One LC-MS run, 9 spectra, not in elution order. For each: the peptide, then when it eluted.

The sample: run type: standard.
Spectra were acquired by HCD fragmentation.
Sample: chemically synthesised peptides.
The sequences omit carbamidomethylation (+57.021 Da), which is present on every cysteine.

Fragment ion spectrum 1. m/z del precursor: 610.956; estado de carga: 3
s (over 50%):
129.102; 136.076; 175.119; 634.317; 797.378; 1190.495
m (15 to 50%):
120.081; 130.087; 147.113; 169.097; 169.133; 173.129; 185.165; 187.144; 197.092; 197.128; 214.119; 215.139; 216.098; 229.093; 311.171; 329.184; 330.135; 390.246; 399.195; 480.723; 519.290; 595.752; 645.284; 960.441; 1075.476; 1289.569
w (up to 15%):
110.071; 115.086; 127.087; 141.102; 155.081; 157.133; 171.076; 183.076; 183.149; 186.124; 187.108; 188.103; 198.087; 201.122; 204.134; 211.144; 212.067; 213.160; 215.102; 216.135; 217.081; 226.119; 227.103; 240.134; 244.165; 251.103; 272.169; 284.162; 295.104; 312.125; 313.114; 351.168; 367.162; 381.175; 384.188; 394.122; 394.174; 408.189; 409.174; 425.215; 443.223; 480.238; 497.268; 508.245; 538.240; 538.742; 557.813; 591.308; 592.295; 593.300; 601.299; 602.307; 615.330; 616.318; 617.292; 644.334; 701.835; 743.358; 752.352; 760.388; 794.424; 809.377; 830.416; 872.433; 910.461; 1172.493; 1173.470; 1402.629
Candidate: VNNTLVDDYYDESKR
Reliability: 0.99
Lower-ranked matches: none
Peak labels:
136.08,immonium Y
175.12,y1
185.17,int(LV-CO)
186.12,a2
187.11,int(VD-CO)
187.14,int(TL-CO)
188.10,int(NT-CO)
197.09,b2-NH3
197.13,int(TL-H2O)
198.09,int(NT-H2O)
213.16,int(LV)
214.12,b2
215.10,int(VD)
215.14,int(TL)
216.10,int(NT)
216.14,int(SK)
217.08,int(ES)
229.09,int(NN)
311.17,int(NTL-H2O)
329.18,int(NTL)
390.25,y3
394.12,int(DDY)
399.20,y6^2
443.22,int(NNTL)
480.72,y7^2
519.29,y4
538.24,y8^2
538.74,y8^2 M+1
595.75,y9^2
617.29,y5-NH3
634.32,y5
645.28,y10^2
701.84,y11^2
743.36,y12-H2O^2
752.35,y12^2
797.38,y6
809.38,y13^2
960.44,y7
1075.48,y8
1172.49,y9-H2O
1173.47,y9-NH3
1190.50,y9
1289.57,y10
Recorded at 31.3 min

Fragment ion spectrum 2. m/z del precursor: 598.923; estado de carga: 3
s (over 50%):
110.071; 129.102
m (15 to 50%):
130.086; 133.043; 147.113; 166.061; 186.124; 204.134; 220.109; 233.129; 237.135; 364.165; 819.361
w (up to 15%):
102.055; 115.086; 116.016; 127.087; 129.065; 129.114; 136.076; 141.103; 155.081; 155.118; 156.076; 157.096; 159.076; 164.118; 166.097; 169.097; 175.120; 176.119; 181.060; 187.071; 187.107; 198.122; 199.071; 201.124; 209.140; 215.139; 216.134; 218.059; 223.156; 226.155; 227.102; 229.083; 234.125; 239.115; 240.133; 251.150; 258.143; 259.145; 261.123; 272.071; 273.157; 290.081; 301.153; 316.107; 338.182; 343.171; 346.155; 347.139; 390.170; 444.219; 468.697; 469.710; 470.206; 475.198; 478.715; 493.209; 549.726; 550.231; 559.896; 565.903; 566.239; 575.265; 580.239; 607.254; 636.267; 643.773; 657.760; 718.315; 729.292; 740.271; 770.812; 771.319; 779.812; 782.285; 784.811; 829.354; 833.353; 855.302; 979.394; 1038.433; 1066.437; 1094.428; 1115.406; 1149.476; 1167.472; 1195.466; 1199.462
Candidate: VHTGERPYDCSECGK
Reliability: 0.99
Lower-ranked matches: none
Peak labels:
102.06,immonium E
110.07,immonium H
129.10,y1-H2O
129.11,immonium R
130.09,y1-NH3
133.04,immonium C(cam)
136.08,immonium Y
147.11,y1
186.12,y2-H2O
187.11,y2-NH3
204.13,y2
209.14,a2
237.14,b2
338.18,b3
343.17,int(GER)
346.16,y3-H2O
347.14,y3-NH3
364.17,y3
444.22,int(TGER)
475.20,y4-H2O
493.21,y4
565.90,y14^3
566.24,y14^3 M+1
580.24,y5
636.27,y10^2
729.29,y12^2
740.27,y6
770.81,y13-H2O^2
771.32,y13-H2O^2 M+1
779.81,y13^2
855.30,y7
1115.41,y9
Recorded at 13.5 min

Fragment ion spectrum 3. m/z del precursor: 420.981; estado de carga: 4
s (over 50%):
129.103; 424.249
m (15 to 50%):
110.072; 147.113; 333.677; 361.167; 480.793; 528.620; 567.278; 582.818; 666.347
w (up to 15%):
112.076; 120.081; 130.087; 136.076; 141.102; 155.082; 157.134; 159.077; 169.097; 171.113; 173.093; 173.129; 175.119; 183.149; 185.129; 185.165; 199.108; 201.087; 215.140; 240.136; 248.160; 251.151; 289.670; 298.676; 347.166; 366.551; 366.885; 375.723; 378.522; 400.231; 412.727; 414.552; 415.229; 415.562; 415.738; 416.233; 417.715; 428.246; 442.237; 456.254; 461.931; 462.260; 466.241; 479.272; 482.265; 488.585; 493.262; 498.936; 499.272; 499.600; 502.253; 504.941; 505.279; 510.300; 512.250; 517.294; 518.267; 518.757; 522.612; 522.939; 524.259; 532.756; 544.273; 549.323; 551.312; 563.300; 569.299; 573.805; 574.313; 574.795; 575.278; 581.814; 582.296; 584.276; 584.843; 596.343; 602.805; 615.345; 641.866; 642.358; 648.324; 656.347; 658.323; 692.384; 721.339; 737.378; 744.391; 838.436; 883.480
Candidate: PAETNAHLPPPRPQR
Reliability: 0.99
Lower-ranked matches: none
Peak labels:
110.07,immonium H
141.10,a2
169.10,b2
175.12,y1
361.17,b7^2
366.55,y9^3
366.89,y9^3 M+1
375.72,y6^2
400.23,y3
415.74,y7-NH3^2
417.72,b8^2
424.25,y7^2
428.25,y11^3
461.93,y12^3
466.24,b9^2
479.27,int(PRPQ)
480.79,y8^2
504.94,y13^3
505.28,y13^3 M+1
528.62,y14^3
549.32,y9^2
584.28,b6
584.84,y10^2
641.87,y11^2
692.38,y12^2
721.34,b7
Recorded at 17.0 min

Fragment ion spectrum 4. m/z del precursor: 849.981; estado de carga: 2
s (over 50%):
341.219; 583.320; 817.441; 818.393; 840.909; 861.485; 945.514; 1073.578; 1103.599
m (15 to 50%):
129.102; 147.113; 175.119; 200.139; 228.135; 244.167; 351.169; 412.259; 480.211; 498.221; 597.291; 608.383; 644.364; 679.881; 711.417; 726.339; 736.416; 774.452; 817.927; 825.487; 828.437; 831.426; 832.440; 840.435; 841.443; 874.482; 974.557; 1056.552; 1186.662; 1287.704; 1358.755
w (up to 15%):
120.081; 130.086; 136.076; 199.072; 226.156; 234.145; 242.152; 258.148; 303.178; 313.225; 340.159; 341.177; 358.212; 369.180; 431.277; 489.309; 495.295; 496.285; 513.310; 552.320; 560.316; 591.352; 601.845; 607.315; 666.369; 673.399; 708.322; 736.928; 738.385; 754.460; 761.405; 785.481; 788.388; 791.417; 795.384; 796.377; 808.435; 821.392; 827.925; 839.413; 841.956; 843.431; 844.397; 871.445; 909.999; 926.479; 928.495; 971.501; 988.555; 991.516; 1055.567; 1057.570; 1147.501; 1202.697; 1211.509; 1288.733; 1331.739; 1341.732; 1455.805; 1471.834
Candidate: NLLATLQAYKPQNPK
Reliability: 0.99
Lower-ranked matches: none
Peak labels:
129.10,y1-H2O
130.09,y1-NH3
136.08,immonium Y
147.11,y1
200.14,a2
226.16,y2-H2O
228.14,b2
242.15,int(LQ)
244.17,y2
313.23,a3
341.18,y3-NH3
341.22,b3
358.21,y3
412.26,b4
495.30,b5-H2O
496.29,b5-NH3
513.31,b5
583.32,y5
608.38,b6-H2O
644.36,y11^2
679.88,y12^2
711.42,y6
736.42,y13^2
754.46,b7
825.49,b8
874.48,y7
928.50,y8-NH3
945.51,y8
971.50,b9-NH3
988.56,b9
1056.55,y9-NH3
1073.58,y9
1186.66,y10
1287.70,y11
1341.73,b12
1358.76,y12
1455.81,b13
1471.83,y13
Recorded at 38.4 min

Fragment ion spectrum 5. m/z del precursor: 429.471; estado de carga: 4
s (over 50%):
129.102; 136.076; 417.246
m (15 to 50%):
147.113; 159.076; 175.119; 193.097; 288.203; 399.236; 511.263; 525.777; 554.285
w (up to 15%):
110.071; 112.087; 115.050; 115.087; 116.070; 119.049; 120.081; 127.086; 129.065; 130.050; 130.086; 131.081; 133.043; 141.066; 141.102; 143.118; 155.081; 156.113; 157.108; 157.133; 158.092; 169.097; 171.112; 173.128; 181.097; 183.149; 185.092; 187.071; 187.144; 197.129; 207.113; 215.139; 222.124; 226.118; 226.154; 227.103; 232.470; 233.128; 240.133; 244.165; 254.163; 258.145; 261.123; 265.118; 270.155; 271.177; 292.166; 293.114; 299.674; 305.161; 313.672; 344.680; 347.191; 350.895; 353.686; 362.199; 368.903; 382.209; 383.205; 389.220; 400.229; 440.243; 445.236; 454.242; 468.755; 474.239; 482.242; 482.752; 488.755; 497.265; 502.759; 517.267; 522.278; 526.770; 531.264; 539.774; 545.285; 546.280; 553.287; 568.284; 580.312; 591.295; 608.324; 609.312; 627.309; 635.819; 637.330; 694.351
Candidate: RPERSPPSGGGGYELR
Reliability: 0.99
Lower-ranked matches: none
Peak labels:
112.09,immonium R-NH3
115.05,int(GG)
136.08,immonium Y
157.11,y1-H2O
158.09,y1-NH3
175.12,y1
185.09,int(SP)
227.10,int(PE)
254.16,b2
265.12,int(YE-CO)
270.16,b4^2
271.18,y2-NH3
288.20,y2
293.11,int(YE)
305.16,b5-NH3^2
313.67,b5^2
353.69,b6-NH3^2
362.20,b6^2
383.21,b3
399.24,y3-H2O
417.25,y3
445.24,b8-H2O^2
454.24,b8^2
474.24,b9-NH3^2
482.75,b9^2
511.26,b10^2
522.28,b4-NH3
531.26,b11-NH3^2
539.77,b11^2
568.28,b12^2
580.31,y4
608.32,b5-H2O
609.31,b5-NH3
637.33,y5
694.35,y6
Recorded at 18.1 min

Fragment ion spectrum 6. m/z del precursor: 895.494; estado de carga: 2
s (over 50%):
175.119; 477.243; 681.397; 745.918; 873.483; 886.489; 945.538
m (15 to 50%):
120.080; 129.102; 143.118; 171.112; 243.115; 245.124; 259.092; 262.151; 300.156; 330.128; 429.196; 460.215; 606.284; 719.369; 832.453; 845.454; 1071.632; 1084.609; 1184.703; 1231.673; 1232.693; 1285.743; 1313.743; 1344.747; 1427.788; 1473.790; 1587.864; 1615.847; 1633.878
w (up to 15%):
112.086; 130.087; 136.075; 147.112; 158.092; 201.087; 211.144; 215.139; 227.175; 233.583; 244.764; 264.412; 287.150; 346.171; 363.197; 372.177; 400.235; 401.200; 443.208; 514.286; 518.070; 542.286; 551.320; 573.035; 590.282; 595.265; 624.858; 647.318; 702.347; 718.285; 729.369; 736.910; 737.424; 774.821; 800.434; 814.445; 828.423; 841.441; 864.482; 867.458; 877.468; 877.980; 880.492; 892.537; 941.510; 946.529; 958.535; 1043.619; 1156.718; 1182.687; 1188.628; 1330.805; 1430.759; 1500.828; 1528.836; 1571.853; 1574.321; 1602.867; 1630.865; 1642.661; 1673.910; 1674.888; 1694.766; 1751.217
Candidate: VAEELFRLILENTSR
Reliability: 0.99
Lower-ranked matches: none
Peak labels:
112.09,immonium R-NH3
120.08,immonium F
143.12,a2
158.09,y1-NH3
171.11,b2
175.12,y1
201.09,int(AE)
227.18,int(LI)
245.12,y2-NH3
259.09,int(EE)
262.15,y2
300.16,b3
330.13,int(AEE)
346.17,y3-NH3
363.20,y3
372.18,int(EEL)
401.20,a4
429.20,b4
460.22,y4-NH3
477.24,y4
514.29,a5
542.29,b5
551.32,y9^2
606.28,y5
624.86,y10^2
681.40,y11^2
702.35,y6-NH3
719.37,y6
736.91,y12-H2O^2
745.92,y12^2
814.45,y7-H2O
828.42,b7-NH3
832.45,y7
845.45,b7
886.49,parent-H2O^2
941.51,b8-NH3
945.54,y8
958.54,b8
1043.62,a9
1071.63,b9
1084.61,y9-NH3
1184.70,b10
1231.67,y10-NH3
1285.74,a11
1313.74,b11
1344.75,y11-NH3
1427.79,b12
1473.79,y12-NH3
1528.84,b13
Recorded at 55.2 min

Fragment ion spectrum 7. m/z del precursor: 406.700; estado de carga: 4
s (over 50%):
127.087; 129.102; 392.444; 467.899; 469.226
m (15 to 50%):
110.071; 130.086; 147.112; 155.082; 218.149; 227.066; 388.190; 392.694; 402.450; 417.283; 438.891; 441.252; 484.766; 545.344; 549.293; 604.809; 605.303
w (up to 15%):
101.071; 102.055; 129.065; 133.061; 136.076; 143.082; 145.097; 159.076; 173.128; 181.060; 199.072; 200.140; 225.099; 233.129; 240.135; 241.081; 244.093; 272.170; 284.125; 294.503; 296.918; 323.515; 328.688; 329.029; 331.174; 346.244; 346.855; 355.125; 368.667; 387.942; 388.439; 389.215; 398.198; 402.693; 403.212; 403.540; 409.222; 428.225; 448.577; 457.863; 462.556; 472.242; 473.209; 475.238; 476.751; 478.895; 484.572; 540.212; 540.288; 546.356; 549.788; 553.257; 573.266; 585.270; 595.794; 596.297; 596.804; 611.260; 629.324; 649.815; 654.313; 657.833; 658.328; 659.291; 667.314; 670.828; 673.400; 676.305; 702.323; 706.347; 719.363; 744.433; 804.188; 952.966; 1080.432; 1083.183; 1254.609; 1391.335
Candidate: GPEDQESHAQGAAKAK
Reliability: 0.99
Lower-ranked matches: none
Peak labels:
101.07,immonium Q
102.06,immonium E
110.07,immonium H
127.09,a2
129.10,y1-H2O
130.09,y1-NH3
147.11,y1
155.08,b2
200.14,y2-H2O
218.15,y2
284.13,b3
294.50,y9^3
323.52,y10^3
328.69,y7-NH3^2
346.24,y3
392.44,y15^4
392.69,y15^4 M+1
402.45,parent-NH3^4
409.22,y12^3
417.28,y4
441.25,y9^2
484.77,y10^2
540.29,y11-H2O^2
545.34,y6
549.29,y11^2
604.81,y12-NH3^2
670.83,y13^2
673.40,y7
744.43,y8
Recorded at 10.7 min

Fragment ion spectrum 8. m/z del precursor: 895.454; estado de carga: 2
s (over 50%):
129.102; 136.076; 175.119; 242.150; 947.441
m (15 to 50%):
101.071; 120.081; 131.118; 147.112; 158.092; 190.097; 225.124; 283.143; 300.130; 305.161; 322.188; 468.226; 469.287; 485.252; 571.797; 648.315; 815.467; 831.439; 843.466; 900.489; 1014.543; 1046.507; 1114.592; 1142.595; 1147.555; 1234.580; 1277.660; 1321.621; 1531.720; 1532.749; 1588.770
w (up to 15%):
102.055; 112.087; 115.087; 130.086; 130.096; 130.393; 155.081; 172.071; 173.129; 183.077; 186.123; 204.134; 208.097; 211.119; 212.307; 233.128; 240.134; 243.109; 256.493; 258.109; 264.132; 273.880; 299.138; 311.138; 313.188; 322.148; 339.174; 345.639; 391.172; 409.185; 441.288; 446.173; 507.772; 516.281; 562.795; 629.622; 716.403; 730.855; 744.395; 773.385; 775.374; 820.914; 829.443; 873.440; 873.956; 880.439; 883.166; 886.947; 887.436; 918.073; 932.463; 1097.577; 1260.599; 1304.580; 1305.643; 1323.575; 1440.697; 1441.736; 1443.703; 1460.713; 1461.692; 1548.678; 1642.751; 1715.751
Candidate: LQARSSTVGNQYYFR
Reliability: 0.99
Lower-ranked matches: none
Peak labels:
101.07,immonium Q
112.09,immonium R-NH3
120.08,immonium F
136.08,immonium Y
158.09,y1-NH3
172.07,int(GN)
175.12,y1
225.12,b2-NH3
242.15,b2
243.11,int(NQ)
283.14,int(YF-CO)
300.13,int(GNQ)
305.16,y2-NH3
311.14,int(YF)
313.19,b3
322.19,y2
468.23,y3-NH3
469.29,b4
485.25,y3
507.77,b10^2
562.80,b11-H2O^2
571.80,b11^2
648.32,y4
716.40,a7
730.86,y12-NH3^2
744.40,b7
843.47,b8
886.95,parent-NH3^2
900.49,b9
947.44,y7
1014.54,b10
1046.51,y8
1114.59,a11
1142.60,b11
1147.56,y9
1234.58,y10
1277.66,a12
1304.58,y11-NH3
1305.64,b12
1321.62,y11
1460.71,y12-NH3
1531.72,y13-NH3
Recorded at 28.0 min

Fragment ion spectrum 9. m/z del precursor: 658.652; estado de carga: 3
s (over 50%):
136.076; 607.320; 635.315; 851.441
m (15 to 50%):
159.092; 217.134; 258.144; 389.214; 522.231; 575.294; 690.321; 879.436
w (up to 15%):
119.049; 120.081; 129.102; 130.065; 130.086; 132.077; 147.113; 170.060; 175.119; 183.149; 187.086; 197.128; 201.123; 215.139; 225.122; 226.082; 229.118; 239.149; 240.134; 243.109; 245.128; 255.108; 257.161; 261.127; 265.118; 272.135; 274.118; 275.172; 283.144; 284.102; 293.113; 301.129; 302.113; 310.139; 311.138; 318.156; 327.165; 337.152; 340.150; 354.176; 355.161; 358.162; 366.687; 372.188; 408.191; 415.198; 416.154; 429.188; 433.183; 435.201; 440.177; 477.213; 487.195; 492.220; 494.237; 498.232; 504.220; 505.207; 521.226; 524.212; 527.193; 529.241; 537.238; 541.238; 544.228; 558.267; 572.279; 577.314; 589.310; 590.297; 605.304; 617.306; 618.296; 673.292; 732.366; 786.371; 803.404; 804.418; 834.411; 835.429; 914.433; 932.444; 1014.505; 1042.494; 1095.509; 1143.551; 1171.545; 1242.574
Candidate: RDYSLPFYEIDWNQK
Reliability: 0.99
Lower-ranked matches: none
Peak labels:
120.08,immonium F
129.10,y1-H2O
130.09,y1-NH3
136.08,immonium Y
147.11,y1
159.09,immonium W
201.12,int(SL)
217.13,int(PF-CO)
229.12,int(ID)
243.11,int(NQ)
245.13,int(PF)
255.11,b2-NH3
257.16,y2-H2O
258.14,y2-NH3
265.12,int(YE-CO)
272.14,b2
274.12,int(DW-CO)
275.17,y2
283.14,int(FY-CO)
293.11,int(YE)
301.13,int(WN)
302.11,int(DW)
311.14,int(FY)
337.15,y5-NH3^2
340.15,int(EID-H2O)
358.16,int(EID)
366.69,b6^2
372.19,y3-NH3
389.21,y3
408.19,int(PFY)
415.20,int(IDW)
416.15,int(DWN)
429.19,int(WNQ)
435.20,b3
494.24,a4
504.22,b4-H2O
505.21,b4-NH3
521.23,int(YEID)
522.23,b4
529.24,int(IDWN)
537.24,int(PFYE)
558.27,y4-NH3
575.29,y4
607.32,a5
617.31,b5-H2O
635.32,b5
673.29,y5-NH3
690.32,y5
732.37,b6
786.37,y6-NH3
803.40,y6
851.44,a7
879.44,b7
932.44,y7
1014.51,a8
1042.49,b8
1095.51,y8
1143.55,a9
1171.55,b9
1242.57,y9
Recorded at 46.3 min